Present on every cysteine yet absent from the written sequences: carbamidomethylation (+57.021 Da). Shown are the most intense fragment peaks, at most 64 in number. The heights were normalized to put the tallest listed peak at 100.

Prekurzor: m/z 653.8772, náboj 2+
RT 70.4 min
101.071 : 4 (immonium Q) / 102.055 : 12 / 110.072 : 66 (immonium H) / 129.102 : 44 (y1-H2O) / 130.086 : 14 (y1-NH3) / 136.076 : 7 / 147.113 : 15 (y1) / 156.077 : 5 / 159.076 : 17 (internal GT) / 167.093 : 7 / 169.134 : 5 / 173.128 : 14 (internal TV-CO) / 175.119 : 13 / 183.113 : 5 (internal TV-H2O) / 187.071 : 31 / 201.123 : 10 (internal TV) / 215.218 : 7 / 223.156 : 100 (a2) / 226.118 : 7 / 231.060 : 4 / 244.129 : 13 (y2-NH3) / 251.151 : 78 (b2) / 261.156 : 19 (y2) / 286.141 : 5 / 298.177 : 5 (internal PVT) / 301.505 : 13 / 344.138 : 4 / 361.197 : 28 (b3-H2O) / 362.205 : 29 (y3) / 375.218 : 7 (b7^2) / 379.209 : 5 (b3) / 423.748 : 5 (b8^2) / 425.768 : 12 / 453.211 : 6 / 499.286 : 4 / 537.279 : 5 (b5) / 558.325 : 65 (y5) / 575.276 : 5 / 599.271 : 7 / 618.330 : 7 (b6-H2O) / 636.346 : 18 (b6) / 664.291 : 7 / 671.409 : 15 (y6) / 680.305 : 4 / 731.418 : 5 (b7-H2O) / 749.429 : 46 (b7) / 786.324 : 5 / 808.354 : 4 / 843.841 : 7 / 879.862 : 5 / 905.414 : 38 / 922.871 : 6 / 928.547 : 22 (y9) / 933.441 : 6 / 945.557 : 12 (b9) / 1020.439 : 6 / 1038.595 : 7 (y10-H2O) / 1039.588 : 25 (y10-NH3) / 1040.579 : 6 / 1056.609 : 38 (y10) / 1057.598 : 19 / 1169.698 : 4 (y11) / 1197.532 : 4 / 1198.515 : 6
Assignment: HIQGTVLPVTNK
Reliability: 99%
Alternative assignments: none close
Mods: none
Molecular formula: C58H99N17O17
Theoretical neutral mass: 1305.7405 Da
Matched intensity: 73%
Backbone bonds with an ion: 10 of 11
Protein: Ribosomal L1 domain-containing protein 1 (RSL1D1, A0A8V0ZD69)
Position in protein: 174-185

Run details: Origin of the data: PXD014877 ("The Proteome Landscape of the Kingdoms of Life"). The proteins were cleaved with trypsin. The measurements used Q Exactive as the mass spectrometer and HCD for fragmentation.